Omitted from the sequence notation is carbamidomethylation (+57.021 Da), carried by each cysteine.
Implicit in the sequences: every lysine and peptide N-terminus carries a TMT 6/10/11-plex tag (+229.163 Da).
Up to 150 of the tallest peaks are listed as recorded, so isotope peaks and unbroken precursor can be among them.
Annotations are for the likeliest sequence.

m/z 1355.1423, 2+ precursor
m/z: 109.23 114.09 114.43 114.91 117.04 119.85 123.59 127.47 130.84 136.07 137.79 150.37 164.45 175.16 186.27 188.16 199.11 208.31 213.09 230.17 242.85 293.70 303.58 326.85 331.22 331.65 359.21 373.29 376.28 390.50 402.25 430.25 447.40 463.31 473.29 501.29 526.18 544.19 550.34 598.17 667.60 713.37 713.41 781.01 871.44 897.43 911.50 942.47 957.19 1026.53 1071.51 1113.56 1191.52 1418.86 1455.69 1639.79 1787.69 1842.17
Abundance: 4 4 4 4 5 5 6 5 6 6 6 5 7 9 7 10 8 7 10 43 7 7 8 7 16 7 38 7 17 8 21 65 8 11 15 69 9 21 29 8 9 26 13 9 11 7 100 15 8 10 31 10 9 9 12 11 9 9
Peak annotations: [(376.28, "y1 +K"), (463.31, "y2 +S"), (550.34, "y3 +S"), (713.41, "y4 +Y"), (911.50, "y6 +PT"), (1026.53, "y7 +D"), (1113.56, "y8 +S"), (359.21, "b1 +E"), (430.25, "b2 +A"), (501.29, "b3 +A"), (713.37, "b5 +PD"), (871.44, "b7 +TG"), (942.47, "b8 +A"), (1071.51, "b9 +E"), (331.22, "a1"), (402.25, "a2"), (473.29, "a3"), (199.11, "internal PT"), (213.09, "internal PD"), (544.19, "internal PEDSD"), (136.07, "imm. Y"), (230.17, "intact tag")]
Peptide call: EAAPDTGAEPSPEDSDPTYSSK, 0.99
Elemental formula: C109[13C]8H179N25[15N]2O46
Calculated mass: 2708.2707 Da
Explained intensity: 69%
Bond coverage: 14 of 21
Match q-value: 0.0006
Source protein: Cell cycle and apoptosis regulator protein 2 (Ccar2, Q8VDP4)
Position in protein: 288-309
Organism: Mus musculus
Precursor neutral mass: 2708.270 Da
Stretches of unproven order: P4-D5, T6-G7, P10-D14, P17-T18

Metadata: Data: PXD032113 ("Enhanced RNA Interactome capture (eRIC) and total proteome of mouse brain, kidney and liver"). Organism: Mus musculus. The proteins were cleaved with trypsin. Which instrument? Orbitrap Fusion Lumos.